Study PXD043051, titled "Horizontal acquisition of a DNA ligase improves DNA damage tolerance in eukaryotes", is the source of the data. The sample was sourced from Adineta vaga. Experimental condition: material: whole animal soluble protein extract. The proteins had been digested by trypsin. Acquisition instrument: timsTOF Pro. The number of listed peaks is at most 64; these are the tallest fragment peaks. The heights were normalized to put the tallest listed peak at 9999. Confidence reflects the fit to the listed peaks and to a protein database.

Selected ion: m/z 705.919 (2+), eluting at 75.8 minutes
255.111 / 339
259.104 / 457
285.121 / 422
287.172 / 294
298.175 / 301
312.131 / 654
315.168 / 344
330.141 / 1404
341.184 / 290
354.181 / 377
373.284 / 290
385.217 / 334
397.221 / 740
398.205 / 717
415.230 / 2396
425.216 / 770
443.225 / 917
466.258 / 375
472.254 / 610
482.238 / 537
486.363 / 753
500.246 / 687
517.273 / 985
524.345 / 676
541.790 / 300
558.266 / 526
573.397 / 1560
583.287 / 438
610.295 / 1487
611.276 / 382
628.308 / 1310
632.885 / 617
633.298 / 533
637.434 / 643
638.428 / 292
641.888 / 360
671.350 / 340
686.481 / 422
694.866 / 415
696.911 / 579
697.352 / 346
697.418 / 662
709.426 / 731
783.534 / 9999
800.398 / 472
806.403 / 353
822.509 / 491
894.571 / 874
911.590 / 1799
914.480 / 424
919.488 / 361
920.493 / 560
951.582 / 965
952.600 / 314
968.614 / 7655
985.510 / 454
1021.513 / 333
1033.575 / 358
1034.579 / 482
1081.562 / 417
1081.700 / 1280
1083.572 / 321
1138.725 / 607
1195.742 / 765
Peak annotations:
373.284 → y3 +LLK
486.363 → y4 +L
573.397 → y5 +S
686.481 → y6 +L
783.534 → y7 +P
911.590 → y8 +Q
968.614 → y9 +G
1081.700 → y10 +I
1138.725 → y11 +G
1195.742 → y12 +G
641.888 → y13(2+) +S
330.141 → b4
443.225 → b5 +I
500.246 → b6 +G
628.308 → b7 +Q
894.571 → y8-NH3
951.582 → y9-NH3
632.885 → y13-H2O(2+)
255.111 → b3-H2O
312.131 → b4-H2O
425.216 → b5-H2O
482.238 → b6-H2O
610.295 → b7-H2O
611.276 → b7-NH3
415.230 → a5
472.254 → a6
696.911 → precursor-H2O(2+)
298.175 → internal PLS
315.168 → internal SGGI
524.345 → internal PLSLL
697.418 → precursor-H2O(2+) 13C
Suggested sequence: (cam)-ASGGIGQPLSLLLK
Estimated confidence: moderate, 80%
Measured neutral mass: 1409.823 Da